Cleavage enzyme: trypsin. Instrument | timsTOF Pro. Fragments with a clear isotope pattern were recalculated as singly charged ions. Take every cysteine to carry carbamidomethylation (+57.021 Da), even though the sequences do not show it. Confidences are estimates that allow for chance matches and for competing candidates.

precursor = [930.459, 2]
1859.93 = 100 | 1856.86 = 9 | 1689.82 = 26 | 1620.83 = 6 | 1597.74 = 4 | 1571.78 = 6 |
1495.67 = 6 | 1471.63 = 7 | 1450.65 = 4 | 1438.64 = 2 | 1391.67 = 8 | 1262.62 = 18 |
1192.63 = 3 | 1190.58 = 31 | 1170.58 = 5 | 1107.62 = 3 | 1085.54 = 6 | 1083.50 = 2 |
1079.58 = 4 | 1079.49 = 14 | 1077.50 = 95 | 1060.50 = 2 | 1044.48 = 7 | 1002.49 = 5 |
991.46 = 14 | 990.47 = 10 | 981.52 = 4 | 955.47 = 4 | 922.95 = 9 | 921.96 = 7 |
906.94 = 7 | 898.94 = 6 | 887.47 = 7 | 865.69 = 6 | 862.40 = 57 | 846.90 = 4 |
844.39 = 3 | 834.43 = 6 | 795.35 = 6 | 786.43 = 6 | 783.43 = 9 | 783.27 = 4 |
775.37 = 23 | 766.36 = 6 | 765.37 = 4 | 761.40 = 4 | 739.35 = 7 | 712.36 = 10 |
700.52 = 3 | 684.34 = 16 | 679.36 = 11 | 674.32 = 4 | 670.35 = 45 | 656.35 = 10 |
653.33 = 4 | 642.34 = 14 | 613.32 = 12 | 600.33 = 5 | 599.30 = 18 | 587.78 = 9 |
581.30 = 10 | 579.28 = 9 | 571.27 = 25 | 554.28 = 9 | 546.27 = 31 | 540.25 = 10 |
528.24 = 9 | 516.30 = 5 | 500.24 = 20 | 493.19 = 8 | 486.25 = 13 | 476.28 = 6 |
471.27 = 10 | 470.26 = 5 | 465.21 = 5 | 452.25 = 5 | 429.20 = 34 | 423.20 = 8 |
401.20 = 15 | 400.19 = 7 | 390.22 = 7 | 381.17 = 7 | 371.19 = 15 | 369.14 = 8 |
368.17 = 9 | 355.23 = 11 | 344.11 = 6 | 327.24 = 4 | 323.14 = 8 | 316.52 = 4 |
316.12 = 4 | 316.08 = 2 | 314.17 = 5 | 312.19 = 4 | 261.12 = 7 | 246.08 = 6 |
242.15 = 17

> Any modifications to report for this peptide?
Nope.

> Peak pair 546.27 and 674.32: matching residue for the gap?
Measured gap 128.05 versus residue mass 128.06: a match to glutamine (Q).

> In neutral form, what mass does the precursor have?
Applying (m/z − 1.00728) × 2 yields 1858.903 Da.

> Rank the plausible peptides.
AVALDEAISQSTQFHDK
Reliability: very strong
Alternatives: none in contention

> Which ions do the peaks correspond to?
242.15 b3, 316.12 int(DEA), 355.23 b4, 429.20 int(ALDE), 452.25 b5-H2O, 470.26 b5, 546.27 y4, 581.30 b6-H2O, 599.30 b6, 642.34 a7, 670.35 b7, 674.32 y5, 775.37 y6, 783.43 b8, 844.39 y7-H2O, 862.40 y7, 921.96 prec-NH3++, 990.47 y8, 1077.50 y9, 1085.54 b11, 1190.58 y10, 1689.82 y15, 1859.93 prec